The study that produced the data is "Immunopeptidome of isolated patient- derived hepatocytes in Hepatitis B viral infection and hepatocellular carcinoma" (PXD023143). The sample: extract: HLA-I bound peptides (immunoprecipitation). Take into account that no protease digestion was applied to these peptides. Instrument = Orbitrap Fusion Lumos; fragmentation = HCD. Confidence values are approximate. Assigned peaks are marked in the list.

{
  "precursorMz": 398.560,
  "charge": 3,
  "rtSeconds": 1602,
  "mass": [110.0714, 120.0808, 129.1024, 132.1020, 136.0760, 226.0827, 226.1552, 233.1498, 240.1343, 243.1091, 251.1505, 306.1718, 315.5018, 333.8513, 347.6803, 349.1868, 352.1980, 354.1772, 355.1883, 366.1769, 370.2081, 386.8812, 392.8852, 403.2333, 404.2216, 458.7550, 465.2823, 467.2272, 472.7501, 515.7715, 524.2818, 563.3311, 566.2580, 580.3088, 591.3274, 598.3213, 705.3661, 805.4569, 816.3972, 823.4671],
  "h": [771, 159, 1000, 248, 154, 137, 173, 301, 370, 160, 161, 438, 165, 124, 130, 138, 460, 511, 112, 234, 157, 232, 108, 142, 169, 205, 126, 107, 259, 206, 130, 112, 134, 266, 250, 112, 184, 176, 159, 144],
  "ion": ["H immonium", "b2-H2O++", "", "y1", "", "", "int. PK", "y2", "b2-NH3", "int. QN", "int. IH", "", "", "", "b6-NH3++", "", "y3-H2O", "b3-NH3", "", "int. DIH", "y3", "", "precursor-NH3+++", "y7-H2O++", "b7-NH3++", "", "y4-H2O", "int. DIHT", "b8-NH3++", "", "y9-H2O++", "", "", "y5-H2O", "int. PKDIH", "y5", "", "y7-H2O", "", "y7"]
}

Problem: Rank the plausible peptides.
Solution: KQNPKDIHTL
ID confidence: very high

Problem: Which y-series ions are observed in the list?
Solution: y1, y2, y3, y5 and y7.

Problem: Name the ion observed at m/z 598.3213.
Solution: The identity of the m/z 598.3213 peak is y5: the last 5 residues (DIHTL), charge 1+.

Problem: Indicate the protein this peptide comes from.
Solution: Signal recognition particle subunit SRP72 (SRP72, O76094), residues 475 to 484.